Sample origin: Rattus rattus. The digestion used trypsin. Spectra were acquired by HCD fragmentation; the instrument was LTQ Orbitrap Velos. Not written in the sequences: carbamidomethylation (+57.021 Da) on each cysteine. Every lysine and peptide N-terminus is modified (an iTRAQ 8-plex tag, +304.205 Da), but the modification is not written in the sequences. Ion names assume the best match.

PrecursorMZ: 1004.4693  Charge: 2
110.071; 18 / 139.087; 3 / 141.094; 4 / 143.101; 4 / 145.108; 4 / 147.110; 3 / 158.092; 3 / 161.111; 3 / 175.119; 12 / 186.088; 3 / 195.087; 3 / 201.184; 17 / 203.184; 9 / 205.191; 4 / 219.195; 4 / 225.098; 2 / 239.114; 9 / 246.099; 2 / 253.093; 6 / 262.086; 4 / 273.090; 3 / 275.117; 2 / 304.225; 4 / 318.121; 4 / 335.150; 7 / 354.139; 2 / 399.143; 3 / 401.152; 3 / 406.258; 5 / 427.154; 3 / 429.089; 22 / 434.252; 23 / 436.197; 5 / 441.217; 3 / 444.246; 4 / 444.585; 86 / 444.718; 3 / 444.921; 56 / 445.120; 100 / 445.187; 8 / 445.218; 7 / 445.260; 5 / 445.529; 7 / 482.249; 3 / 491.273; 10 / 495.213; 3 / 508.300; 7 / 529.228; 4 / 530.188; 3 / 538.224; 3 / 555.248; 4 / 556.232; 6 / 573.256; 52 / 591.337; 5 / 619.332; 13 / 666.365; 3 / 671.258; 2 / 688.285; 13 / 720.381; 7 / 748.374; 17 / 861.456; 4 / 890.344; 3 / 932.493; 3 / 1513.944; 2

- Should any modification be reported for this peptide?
  No, none.

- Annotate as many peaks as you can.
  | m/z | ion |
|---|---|
| 175.119 | y1+ |
| 335.150 | y2+ |
| 436.197 | y3+ |
| 573.256 | y4+ |
| 688.285 | y5+ |
| 890.344 | y7+ |
| 495.213 | y8++ |
| 434.252 | b1+ |
| 491.273 | b2+ |
| 619.332 | b3+ |
| 748.374 | b4+ |
| 861.456 | b5+ |
| 932.493 | b6+ |
| 158.092 | y1-NH3+ |
| 318.121 | y2-NH3+ |
| 555.248 | y4-H2O+ |
| 556.232 | y4-NH3+ |
| 671.258 | y5-NH3+ |
| 406.258 | a1+ |
| 591.337 | a3+ |
| 720.381 | a4+ |
| 354.139 | int. DHT |
| 399.143 | int. HTC |
| 110.071 | H immonium |

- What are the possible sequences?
  #1 EGQEIASVSDDHTCR | very high